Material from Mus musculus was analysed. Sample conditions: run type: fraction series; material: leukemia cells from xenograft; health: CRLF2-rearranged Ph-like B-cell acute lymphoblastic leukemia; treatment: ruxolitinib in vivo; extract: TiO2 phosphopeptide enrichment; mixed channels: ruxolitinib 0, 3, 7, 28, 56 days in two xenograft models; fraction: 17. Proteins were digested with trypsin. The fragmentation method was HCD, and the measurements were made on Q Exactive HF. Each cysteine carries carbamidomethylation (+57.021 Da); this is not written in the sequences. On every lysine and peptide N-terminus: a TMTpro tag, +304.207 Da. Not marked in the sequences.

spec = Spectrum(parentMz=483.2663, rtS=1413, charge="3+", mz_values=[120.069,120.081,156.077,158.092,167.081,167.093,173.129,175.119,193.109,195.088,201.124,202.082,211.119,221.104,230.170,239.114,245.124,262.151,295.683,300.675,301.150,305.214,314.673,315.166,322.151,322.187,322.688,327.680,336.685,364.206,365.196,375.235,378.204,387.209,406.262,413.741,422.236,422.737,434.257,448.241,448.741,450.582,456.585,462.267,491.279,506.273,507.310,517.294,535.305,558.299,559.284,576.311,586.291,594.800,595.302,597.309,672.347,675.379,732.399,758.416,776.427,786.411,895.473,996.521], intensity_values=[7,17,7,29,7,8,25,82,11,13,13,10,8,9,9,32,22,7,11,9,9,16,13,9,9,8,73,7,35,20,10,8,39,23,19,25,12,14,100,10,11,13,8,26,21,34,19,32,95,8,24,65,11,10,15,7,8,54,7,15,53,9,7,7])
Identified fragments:
- 158.092: y(1)-NH3
- 173.129: int. TV-CO
- 175.119: y(1)
- 201.124: int. TV
- 202.082: int. NS
- 211.119: int. TH-CO
- 221.104: int. TH-H2O
- 239.114: int. TH
- 245.124: y(2)-NH3
- 262.151: y(2)
- 301.150: int. VNS
- 305.214: intact tag
- 315.166: int. TVN
- 327.680: b(3)-H2O²⁺
- 336.685: b(3)²⁺
- 375.235: y(3)
- 378.204: b(4)-H2O²⁺
- 387.209: b(4)²⁺
- 406.262: a(1)
- 434.257: b(1)
- 448.241: y(8)-H2O²⁺
- 448.741: y(8)-H2O²⁺ 13C
- 462.267: y(4)
- 507.310: a(2)
- 517.294: b(2)-H2O
- 535.305: b(2)
- 558.299: y(5)-H2O
- 559.284: y(5)-NH3
- 576.311: y(5)
- 675.379: y(6)
- 758.416: y(7)-H2O
- 776.427: y(7)
- 895.473: y(8)-H2O
- 996.521: y(9)-H2O
Top candidate: ETHTVNSLSR (near certain, 99%)
Theoretical neutral mass: 1446.7751 Da | Error: +1.3 ppm | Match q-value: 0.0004 | Organism: Mus musculus | Observed mass: 1446.777 Da | Residues whose order the peaks leave open: none